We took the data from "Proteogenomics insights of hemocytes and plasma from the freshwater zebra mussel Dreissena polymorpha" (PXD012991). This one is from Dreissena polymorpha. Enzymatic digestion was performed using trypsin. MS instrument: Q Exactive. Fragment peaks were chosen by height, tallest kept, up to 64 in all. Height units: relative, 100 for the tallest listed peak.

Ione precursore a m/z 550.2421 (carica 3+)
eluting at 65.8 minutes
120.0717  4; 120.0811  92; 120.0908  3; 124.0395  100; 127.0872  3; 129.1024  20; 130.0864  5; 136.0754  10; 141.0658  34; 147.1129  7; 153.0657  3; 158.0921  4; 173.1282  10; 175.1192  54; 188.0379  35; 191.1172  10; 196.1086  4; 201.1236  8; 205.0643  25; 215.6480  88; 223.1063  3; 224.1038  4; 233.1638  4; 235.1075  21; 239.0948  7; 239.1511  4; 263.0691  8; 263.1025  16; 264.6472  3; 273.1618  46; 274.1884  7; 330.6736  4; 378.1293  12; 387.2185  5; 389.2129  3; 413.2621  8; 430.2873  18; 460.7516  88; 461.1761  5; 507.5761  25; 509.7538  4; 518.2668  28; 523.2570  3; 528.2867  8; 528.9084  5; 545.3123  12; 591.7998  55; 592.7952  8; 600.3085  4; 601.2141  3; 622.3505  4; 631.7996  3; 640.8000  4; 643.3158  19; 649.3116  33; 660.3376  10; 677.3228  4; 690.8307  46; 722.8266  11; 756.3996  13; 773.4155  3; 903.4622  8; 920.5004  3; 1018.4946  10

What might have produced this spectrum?
GM[+15.9949]M[+15.9949]DFDFLDDVRR
Confidence in the match: 0.99

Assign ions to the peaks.
175.1192 = y1; 430.2873 = y3; 215.6480 = y3++; 545.3123 = y4; 273.1618 = y4++; 660.3376 = y5; 330.6736 = y5++; 773.4155 = y6; 387.2185 = y6++; 920.5004 = y7; 460.7516 = y7++; 518.2668 = y8++; 591.7998 = y9++; 649.3116 = y10++; 722.8266 = y11++; 205.0643 = b2; 158.0921 = y1-NH3; 413.2621 = y3-NH3; 528.2867 = y4-NH3; 264.6472 = y4-NH3++; 643.3158 = y5-NH3; 756.3996 = y6-NH3; 903.4622 = y7-NH3; 1018.4946 = y8-NH3; 509.7538 = y8-NH3++; 640.8000 = y10-NH3++; 690.8307 = y11-CH4SO++; 141.0658 = b2-CH4SO; 528.9084 = p-CH4SO+++; 235.1075 = int DF-CO; 263.0691 = int M[+15.9949]D; 263.1025 = int DF; 378.1293 = int DFD; 523.2570 = int FDFL; 120.0811 = imm. F

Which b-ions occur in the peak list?
b2.

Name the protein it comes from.
Signal peptidase complex catalytic subunit SEC11 (DPMN_089316, A0A9D4QXB6), residues 2 to 14.

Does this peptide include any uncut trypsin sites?
1, on the C-terminal side of R12.

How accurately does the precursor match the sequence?
The m/z calculates to 550.2413, so the error is +1.4 ppm.